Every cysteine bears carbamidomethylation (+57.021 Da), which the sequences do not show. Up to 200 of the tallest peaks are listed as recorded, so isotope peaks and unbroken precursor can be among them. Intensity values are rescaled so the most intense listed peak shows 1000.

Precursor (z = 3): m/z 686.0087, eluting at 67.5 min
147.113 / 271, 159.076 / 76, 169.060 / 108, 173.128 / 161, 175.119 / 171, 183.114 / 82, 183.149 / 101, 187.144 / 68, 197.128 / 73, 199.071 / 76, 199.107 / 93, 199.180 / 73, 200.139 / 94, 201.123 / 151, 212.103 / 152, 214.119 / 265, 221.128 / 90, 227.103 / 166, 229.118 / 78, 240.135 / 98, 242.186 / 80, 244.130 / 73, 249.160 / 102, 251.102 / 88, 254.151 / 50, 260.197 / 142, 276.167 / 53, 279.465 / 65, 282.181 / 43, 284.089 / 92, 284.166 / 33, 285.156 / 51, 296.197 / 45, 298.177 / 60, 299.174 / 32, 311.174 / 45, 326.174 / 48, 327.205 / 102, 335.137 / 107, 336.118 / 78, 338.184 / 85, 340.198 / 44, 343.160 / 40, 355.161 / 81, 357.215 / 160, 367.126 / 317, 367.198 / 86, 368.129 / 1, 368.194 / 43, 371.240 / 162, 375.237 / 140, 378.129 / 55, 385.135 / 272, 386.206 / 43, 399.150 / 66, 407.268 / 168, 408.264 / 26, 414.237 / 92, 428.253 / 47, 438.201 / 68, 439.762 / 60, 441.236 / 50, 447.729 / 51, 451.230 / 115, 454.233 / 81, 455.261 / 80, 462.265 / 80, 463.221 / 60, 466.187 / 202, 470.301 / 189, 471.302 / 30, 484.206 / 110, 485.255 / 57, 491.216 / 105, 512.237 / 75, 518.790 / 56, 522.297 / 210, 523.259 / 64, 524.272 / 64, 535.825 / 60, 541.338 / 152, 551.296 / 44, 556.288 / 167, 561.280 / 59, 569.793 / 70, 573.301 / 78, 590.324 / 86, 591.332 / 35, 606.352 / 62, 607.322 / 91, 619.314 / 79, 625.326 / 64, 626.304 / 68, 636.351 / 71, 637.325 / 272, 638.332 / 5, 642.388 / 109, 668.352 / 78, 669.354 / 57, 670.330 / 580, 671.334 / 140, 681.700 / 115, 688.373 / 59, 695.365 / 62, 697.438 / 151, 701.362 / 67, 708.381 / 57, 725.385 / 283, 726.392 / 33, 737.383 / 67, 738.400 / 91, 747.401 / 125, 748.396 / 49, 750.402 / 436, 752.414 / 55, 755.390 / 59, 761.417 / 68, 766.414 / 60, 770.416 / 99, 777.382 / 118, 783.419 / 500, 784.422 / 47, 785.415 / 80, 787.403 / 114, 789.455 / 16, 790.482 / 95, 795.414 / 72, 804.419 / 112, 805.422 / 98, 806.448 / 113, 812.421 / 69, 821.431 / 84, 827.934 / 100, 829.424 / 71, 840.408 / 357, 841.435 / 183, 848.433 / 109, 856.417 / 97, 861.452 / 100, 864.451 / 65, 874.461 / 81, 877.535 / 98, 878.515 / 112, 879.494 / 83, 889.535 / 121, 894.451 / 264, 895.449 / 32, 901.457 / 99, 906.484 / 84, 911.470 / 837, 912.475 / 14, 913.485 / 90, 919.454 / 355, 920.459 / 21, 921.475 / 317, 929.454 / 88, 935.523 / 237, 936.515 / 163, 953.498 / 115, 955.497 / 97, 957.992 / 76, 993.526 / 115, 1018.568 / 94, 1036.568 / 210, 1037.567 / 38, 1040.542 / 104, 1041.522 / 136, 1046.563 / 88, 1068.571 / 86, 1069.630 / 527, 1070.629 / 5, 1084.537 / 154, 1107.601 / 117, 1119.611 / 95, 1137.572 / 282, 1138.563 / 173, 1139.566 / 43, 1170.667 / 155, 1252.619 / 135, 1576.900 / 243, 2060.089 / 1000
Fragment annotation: {"175.12": "y1", "338.18": "y2", "485.26": "y3", "556.29": "y4", "670.33": "y5", "783.42": "y6", "911.47": "y7", "1137.57": "y9", "626.30": "y10++", "804.42": "y13++", "336.12": "b3", "919.45": "b8", "894.45": "y7-NH3", "447.73": "y7-NH3++", "738.40": "y12-NH3++", "795.41": "y13-H2O++", "787.40": "b7-H2O", "901.46": "b8-H2O", "451.23": "b8-H2O++", "777.38": "b14-H2O++", "299.17": "int LNA", "355.16": "int PEQ", "357.22": "int LDK", "454.23": "int LNPE", "470.30": "int LDKL", "471.30": "int LDKL 13C", "671.33": "y5 13C", "784.42": "y6 13C", "895.45": "y7-NH3 13C", "912.48": "y7 13C", "920.46": "b8 13C"}
Assignment: GDYLDKLNPEQLNAFYR
Certainty: 0.99
Elemental formula: C93H138N24O29 | Precursor error: -0.9 ppm | Share of listed intensity explained: 23% | Bonds covered: 11 of 16 | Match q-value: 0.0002 | Protein: MoaB/Mog domain-containing protein (CAALFM_C603820CA, Q5A8J1) | Protein's organism: Candida albicans | Order not shown by the fragments: G1-Y3, D5-L7, P9-E10

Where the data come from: The analysed material came from Candida albicans. Experimental condition: strain: T0; genotype: wild type; material: cells; medium: YPD; time: exponential phase (OD 1.0-1.5). The proteins underwent trypsin digestion. Acquisition instrument: Q Exactive.